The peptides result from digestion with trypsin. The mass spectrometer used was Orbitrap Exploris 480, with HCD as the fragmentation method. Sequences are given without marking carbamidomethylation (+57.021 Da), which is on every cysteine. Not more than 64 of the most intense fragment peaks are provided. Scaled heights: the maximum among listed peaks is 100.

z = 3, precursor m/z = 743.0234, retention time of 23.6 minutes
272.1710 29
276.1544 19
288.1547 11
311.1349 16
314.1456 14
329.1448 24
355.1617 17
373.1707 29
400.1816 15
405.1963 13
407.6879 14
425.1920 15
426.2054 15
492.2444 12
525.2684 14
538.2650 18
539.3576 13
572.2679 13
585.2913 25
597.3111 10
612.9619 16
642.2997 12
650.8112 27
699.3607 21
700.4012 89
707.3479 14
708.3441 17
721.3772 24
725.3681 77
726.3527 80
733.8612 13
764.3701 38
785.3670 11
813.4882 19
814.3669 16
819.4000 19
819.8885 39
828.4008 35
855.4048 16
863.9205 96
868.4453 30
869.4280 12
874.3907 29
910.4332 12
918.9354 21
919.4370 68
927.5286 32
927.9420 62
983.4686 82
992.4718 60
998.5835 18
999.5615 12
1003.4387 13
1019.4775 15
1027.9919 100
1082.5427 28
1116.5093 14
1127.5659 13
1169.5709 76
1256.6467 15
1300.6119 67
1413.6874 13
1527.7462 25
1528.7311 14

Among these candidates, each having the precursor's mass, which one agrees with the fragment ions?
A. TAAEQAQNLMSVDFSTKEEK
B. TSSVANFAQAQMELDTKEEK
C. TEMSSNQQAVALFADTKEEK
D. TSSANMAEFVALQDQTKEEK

TAAEQAQNLMSVDFSTKEEK, option A.

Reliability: confident
Marked peaks: y18++ (1027.9919) | y15++ (863.9205) | y8 (983.4686) | y10 (1169.5709) | y16-NH3++ (919.4370) | y11 (1300.6119) | y16++ (927.9420) | y17++ (992.4718) | y14-NH3++ (819.8885) | y13++ (764.3701) | y14++ (828.4008) | y7 (868.4453) | b4 (373.1707) | y9 (1082.5427) | y11++ (650.8112) | y10++ (585.2913) | y13 (1527.7462) | int. AEQ (329.1448) | y6 (721.3772) | y16-H2O++ (918.9354) | y14-H2O++ (819.4000) | y2 (276.1544) | b4-H2O (355.1617) | b8 (814.3669) | int. AEQ-H2O (311.1349) | y15-NH3++ (855.4048) | int. AAEQ (400.1816) | y7-NH3++ (426.2054) | y18-NH3++ (1019.4775) | y12++ (707.3479) | int. AQN (314.1456) | b6 (572.2679) | y3 (405.1963) | y12 (1413.6874) | y11-NH3++ (642.2997) | y8++ (492.2444) | b9-NH3 (910.4332)
Further peaks fit a co-eluting peptide: VEEEANLPVESLR/2 at m/z 742.88, with y6 (700.4012) | b7 (785.3670) | y7 (813.4882) | y8 (927.5286) | y11 (1256.6467)